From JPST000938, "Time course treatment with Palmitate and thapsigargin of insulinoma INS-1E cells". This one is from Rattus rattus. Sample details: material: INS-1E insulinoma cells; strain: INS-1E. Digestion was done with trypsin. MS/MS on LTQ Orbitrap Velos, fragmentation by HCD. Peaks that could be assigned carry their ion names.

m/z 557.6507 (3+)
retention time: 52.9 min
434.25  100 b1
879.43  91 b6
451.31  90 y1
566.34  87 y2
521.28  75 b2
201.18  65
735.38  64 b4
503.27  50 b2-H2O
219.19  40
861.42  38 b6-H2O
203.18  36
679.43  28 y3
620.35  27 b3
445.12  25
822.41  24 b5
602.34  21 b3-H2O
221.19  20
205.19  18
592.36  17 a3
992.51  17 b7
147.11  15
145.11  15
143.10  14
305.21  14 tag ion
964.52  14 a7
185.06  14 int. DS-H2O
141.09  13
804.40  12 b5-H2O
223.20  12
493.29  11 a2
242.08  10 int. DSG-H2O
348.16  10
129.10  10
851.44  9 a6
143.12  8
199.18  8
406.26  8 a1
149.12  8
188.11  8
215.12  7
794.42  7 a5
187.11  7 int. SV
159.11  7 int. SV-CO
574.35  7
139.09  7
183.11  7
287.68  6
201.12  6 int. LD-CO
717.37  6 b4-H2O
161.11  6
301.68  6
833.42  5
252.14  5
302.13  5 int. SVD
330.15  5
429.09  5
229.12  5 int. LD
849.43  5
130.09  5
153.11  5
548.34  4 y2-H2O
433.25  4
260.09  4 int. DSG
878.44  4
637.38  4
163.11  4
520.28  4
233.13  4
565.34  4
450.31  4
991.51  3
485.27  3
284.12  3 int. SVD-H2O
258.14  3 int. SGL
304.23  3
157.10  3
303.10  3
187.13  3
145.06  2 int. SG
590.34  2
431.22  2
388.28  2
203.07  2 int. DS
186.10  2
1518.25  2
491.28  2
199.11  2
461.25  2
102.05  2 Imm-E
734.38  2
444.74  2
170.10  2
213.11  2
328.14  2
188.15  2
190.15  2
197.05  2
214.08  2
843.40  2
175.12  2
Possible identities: {"(itraq8)-ESVDSGLLDK(itraq8)": "99%"}
Calculated mass: 1669.9348 Da
Cleavages seen: 9 of 9
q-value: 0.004